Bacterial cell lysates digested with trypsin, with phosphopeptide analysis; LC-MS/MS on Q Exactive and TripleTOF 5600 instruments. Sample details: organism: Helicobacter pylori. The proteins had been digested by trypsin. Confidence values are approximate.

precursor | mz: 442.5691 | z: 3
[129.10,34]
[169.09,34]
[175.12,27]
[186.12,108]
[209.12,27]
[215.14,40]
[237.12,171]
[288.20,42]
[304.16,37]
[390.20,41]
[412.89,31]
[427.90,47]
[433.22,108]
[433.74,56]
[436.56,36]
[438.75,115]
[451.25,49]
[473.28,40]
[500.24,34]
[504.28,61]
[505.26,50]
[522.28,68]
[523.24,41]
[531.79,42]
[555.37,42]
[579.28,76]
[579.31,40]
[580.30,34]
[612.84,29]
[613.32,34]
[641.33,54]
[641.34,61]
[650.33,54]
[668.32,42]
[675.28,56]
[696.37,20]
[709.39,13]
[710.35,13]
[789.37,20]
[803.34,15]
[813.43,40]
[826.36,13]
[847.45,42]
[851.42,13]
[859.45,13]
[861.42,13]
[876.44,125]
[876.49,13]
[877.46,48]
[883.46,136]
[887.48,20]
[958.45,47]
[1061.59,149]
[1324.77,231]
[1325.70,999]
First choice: TYK(+57.02)PYTPSRR
Chance of being right: 0.80
Alternatives: (+57.02)-TYKPYTPSRR 0.10
Taxon: Helicobacter pylori
Observed mass: 1324.685 Da
Labelled peaks, taking the likeliest candidate: 175.12 = y1, 237.12 = a2, 390.20 = y6^2+, 433.22 = b3-NH3, 436.56 = precursor-H2O^3+, 438.75 = y7^2+, 522.28 = y8-H2O^2+, 612.84 = y9^2+, 710.35 = b5, 859.45 = y7-NH3, 876.49 = y7, 1061.59 = y8, 1325.70 = precursor